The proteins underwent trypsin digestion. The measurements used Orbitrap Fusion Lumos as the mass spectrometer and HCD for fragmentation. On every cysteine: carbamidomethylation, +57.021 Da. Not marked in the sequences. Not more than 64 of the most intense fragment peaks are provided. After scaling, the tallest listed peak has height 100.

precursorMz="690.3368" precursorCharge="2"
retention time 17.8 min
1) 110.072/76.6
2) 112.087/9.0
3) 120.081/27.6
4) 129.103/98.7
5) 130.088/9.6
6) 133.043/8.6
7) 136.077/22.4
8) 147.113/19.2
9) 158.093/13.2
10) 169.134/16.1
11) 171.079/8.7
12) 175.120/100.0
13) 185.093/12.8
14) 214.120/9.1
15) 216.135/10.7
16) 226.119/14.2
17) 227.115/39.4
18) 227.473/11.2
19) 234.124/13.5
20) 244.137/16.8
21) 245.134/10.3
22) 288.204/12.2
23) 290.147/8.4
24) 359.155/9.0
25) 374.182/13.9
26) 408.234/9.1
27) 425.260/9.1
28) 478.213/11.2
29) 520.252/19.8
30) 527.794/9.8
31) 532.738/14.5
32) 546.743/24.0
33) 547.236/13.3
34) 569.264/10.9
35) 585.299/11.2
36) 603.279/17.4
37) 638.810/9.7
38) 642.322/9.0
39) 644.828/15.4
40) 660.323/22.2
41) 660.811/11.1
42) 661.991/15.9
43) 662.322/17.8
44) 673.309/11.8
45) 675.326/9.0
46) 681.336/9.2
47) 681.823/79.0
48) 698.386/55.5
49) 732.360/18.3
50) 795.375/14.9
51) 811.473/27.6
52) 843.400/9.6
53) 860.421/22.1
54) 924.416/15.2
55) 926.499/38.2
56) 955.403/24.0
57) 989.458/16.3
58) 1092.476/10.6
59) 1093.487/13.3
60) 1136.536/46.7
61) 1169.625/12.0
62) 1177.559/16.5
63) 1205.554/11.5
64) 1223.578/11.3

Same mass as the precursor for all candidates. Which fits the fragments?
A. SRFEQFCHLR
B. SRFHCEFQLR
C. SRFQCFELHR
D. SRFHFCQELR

The answer is A.

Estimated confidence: near certain, 99%
Ion assignments:
* 110.072 = imm H
* 112.087 = imm R-NH3
* 120.081 = imm F
* 133.043 = imm C(cam)
* 158.093 = y1-NH3
* 175.120 = y1
* 227.115 = b2-NH3
* 244.137 = b2
* 288.204 = y2
* 374.182 = b3-NH3
* 408.234 = y3-NH3
* 425.260 = y3
* 478.213 = b7²⁺
* 520.252 = b4
* 546.743 = b8²⁺
* 585.299 = y4
* 603.279 = b9²⁺
* 681.336 = p-H2O²⁺
* 681.823 = p-NH3²⁺
* 732.360 = y5
* 795.375 = b6
* 843.400 = y6-NH3
* 860.421 = y6
* 955.403 = b7
* 989.458 = y7
* 1092.476 = b8
* 1093.487 = b8 iso1
* 1136.536 = y8
* 1177.559 = a9
* 1205.554 = b9